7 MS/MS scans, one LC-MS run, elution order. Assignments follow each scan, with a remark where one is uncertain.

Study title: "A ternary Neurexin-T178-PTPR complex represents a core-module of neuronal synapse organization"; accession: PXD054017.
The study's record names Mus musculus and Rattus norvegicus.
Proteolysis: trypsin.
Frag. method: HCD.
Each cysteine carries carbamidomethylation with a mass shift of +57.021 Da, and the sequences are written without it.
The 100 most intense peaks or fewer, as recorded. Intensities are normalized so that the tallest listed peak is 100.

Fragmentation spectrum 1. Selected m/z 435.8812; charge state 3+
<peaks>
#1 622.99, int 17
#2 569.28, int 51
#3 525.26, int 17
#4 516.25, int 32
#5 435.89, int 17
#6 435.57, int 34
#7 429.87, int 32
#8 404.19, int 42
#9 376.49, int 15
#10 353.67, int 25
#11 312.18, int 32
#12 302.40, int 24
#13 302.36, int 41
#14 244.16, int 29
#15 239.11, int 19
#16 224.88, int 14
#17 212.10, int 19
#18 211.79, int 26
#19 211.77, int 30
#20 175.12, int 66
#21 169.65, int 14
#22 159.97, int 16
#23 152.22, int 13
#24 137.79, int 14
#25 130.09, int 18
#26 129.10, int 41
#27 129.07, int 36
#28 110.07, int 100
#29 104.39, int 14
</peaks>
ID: QQELTHQEHR
Reliability: probable
Calculated mass: 1304.6222 Da
Error: -0.3 ppm
Ion assignments:
Imm-H	110.07
y1	175.12
b2-H2O	239.11
y2	312.18
y5++	353.67
y6++	404.19
p-H2O+++	429.87
y8-H2O++	516.25
y8++	525.26
y4	569.28

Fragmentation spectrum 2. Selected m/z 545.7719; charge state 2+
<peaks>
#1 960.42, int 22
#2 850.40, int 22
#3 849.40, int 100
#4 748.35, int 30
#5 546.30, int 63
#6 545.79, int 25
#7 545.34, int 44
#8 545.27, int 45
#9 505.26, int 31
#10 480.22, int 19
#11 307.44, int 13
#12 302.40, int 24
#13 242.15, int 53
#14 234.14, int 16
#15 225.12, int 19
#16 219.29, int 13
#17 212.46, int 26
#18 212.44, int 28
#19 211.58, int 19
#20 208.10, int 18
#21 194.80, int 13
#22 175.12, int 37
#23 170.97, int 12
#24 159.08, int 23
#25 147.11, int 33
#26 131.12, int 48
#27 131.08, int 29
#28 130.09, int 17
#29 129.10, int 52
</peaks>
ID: no reliable match

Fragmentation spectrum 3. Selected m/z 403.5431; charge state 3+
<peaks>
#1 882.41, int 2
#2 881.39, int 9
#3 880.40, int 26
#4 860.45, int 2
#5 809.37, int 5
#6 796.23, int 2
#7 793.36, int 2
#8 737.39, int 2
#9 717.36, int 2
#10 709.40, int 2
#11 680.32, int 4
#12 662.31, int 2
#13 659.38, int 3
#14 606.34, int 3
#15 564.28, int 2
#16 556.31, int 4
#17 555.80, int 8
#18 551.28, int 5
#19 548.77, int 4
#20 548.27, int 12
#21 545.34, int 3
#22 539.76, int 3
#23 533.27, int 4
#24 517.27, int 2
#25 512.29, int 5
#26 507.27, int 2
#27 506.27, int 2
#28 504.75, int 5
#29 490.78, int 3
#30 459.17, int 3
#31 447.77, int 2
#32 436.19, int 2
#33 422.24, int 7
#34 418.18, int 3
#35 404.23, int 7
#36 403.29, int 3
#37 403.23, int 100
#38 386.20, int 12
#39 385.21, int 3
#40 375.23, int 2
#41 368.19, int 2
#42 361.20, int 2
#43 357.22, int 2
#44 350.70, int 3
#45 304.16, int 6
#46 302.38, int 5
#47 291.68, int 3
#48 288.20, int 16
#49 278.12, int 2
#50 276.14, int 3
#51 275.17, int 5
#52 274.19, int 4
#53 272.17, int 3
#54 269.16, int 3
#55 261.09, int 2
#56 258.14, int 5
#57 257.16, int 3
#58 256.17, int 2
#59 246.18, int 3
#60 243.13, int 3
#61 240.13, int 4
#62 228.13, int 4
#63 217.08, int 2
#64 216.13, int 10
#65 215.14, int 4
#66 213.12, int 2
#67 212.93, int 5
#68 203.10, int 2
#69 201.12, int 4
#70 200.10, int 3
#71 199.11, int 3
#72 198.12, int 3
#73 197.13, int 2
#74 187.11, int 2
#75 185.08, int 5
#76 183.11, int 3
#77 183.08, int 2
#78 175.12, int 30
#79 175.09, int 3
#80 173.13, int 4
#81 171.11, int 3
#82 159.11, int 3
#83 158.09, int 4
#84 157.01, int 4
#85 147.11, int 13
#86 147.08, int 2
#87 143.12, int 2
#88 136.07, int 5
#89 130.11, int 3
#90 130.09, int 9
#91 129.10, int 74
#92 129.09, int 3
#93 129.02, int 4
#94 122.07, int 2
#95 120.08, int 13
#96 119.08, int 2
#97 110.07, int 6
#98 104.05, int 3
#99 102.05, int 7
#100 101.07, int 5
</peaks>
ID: ISKAEEEFQK
Reliability: secure
Calculated mass: 1207.6085 Da
Error: -0.8 ppm
Ion assignments:
Imm-Q	101.07
Imm-E	102.05
Imm-F	120.08
y1-H2O	129.10
y1-NH3	130.09
y1-H2O M+1	130.11
y1	147.11
a2	173.13
b2-H2O	183.11
b2	201.12
y2-H2O	257.16
y2-NH3	258.14
y2	275.17
y3-H2O	404.23
y3	422.24
int. AEEE	459.17
y8++	504.75
y4-H2O	533.27
y9-NH3++	539.76
y9++	548.27
y9++ M+1	548.77
y4	551.28
y5-H2O	662.31
y5	680.32
y6	809.37
y7	880.40
y7 M+1	881.39
y7 M+2	882.41

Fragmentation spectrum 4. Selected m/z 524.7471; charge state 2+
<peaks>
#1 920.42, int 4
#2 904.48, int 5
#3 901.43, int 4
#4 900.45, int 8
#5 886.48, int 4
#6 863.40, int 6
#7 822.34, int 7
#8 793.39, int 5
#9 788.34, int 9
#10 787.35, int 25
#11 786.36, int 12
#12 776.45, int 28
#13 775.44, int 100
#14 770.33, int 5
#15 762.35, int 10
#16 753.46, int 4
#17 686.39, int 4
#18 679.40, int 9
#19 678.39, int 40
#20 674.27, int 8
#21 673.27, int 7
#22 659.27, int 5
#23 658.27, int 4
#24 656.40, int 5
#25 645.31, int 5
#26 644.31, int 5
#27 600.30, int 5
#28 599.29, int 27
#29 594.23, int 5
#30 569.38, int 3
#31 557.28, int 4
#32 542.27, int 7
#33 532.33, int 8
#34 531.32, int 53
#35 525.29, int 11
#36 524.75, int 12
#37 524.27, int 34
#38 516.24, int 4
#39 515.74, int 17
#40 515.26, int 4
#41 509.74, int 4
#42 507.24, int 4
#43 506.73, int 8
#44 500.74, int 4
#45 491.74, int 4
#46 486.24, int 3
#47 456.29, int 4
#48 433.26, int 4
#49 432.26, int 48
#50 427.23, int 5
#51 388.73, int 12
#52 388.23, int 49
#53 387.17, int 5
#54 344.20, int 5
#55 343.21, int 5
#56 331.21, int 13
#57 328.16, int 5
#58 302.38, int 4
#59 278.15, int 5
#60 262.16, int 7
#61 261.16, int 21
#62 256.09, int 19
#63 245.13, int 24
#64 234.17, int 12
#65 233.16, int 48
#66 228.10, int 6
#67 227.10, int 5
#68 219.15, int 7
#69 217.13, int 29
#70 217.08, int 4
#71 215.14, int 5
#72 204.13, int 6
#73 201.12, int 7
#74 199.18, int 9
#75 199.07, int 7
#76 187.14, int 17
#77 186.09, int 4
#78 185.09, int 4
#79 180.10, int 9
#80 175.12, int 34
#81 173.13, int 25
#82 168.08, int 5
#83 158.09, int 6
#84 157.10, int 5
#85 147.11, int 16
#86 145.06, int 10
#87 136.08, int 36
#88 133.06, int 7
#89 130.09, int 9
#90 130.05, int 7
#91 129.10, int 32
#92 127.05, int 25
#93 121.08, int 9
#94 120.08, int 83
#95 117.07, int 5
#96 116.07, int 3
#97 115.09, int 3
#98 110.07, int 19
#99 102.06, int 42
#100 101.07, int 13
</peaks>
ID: QGTYGGYFR
Reliability: probable
Calculated mass: 1047.4774 Da
Error: +2.1 ppm
Ion assignments:
a1	101.07
Imm-F	120.08
Imm-F M+1	121.08
Imm-Y	136.08
a2	158.09
b2-H2O	168.08
y1	175.12
b2	186.09
p-H2O++	515.74
p-H2O++ M+1	516.24
y4	542.27
y5	599.29
y5 M+1	600.30
y6	762.35
y7	863.40
y8	920.42

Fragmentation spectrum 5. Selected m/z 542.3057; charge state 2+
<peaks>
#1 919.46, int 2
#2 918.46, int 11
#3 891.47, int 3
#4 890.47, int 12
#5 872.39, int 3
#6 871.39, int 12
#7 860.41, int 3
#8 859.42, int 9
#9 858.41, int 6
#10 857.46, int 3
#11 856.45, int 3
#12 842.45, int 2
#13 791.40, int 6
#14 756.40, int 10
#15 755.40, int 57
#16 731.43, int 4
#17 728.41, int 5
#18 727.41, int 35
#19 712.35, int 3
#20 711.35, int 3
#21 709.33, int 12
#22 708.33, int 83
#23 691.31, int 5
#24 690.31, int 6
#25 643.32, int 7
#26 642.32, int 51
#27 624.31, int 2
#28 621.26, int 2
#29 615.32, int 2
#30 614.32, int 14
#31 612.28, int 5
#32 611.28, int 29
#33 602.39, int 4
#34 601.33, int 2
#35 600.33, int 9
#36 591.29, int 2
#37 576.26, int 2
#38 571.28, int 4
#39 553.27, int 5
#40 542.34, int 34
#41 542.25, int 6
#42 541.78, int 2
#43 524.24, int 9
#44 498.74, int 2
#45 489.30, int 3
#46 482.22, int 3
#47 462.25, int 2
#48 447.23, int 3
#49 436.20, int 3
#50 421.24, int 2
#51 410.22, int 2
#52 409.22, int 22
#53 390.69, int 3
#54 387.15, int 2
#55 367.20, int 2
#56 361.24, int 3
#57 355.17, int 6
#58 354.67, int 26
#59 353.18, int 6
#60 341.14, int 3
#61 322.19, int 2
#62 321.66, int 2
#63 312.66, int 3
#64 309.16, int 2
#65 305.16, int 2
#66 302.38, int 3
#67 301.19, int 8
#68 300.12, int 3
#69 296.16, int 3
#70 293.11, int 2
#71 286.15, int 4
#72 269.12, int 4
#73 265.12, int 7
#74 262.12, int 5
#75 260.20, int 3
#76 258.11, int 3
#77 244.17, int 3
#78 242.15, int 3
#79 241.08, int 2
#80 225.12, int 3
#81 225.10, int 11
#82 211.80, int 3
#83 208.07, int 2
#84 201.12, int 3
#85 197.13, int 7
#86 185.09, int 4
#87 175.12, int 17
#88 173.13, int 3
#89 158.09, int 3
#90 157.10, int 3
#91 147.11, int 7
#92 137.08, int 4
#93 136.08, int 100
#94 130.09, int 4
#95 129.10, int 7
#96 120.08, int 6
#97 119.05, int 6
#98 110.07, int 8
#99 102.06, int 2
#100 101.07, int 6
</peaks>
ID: no reliable match

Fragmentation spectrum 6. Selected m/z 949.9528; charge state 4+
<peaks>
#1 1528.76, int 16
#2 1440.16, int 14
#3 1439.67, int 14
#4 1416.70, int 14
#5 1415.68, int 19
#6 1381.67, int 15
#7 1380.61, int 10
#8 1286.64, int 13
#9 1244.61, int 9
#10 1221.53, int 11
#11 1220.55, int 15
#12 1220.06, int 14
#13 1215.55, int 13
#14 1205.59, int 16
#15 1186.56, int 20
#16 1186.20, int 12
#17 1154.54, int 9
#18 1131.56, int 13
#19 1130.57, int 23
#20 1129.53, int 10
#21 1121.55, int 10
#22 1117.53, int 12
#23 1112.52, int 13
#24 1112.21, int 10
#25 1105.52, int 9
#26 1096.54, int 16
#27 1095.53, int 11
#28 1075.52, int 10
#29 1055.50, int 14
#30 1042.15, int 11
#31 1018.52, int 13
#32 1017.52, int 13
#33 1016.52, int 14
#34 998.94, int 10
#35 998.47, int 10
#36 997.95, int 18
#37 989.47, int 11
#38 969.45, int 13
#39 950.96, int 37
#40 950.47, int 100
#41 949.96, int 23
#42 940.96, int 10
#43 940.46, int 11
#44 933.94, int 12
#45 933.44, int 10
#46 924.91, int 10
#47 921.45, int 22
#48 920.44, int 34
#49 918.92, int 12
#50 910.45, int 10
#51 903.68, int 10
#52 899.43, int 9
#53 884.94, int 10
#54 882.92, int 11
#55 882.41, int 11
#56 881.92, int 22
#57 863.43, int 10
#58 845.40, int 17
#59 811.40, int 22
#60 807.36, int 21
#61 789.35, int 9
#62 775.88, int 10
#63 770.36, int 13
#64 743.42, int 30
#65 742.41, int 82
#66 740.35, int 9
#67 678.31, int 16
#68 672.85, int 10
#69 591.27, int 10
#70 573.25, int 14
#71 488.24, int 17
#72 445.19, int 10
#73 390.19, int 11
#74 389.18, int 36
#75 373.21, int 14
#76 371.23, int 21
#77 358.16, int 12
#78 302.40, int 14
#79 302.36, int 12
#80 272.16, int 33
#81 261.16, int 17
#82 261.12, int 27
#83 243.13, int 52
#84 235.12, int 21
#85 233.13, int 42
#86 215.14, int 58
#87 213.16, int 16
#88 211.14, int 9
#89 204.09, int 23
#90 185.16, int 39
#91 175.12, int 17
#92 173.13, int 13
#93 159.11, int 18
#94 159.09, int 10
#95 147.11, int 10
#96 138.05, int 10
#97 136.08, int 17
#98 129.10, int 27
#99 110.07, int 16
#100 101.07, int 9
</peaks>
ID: not identified

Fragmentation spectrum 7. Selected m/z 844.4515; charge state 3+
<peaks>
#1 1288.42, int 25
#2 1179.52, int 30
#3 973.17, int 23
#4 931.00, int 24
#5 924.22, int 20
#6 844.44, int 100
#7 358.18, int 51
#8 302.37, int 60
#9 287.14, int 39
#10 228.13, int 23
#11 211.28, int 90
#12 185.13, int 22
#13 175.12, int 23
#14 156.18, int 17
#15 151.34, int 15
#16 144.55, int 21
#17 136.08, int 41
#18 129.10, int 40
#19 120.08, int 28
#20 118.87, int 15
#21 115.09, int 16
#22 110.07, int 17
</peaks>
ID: no reliable match